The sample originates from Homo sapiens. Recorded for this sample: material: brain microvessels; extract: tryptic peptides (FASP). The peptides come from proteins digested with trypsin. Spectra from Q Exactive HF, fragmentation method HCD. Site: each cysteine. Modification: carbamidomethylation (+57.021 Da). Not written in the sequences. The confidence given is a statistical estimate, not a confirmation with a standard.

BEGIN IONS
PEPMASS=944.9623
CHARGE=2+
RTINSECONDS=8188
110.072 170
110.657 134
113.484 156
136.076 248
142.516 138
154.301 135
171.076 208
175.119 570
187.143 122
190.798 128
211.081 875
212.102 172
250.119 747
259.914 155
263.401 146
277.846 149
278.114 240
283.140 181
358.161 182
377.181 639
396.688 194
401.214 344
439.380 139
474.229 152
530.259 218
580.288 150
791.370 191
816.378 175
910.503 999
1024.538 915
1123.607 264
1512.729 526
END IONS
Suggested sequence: NYVEEMVNPVALEPER
Match probability: 99%
Modified residues: none | Monoisotopic mass: 1887.9037 Da | Precursor error: +3.4 ppm | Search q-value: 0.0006 | Protein: 1-phosphatidylinositol 4,5-bisphosphate phosphodiesterase gamma-1 (PLCG1, P19174) | Protein positions: 844-859 | Taxon: Homo sapiens | Neutral mass: 1887.910 Da | Peptide ends: one end was not made by the enzyme
Interpreted peaks: 175.119 y1, 401.214 y3, 530.259 y4, 910.503 y8, 1024.538 y9, 1123.607 y10, 1512.729 y13, 278.114 b2, 377.181 b3, 250.119 a2, 212.102 internal NP, 358.161 internal VEE, 136.076 imm Y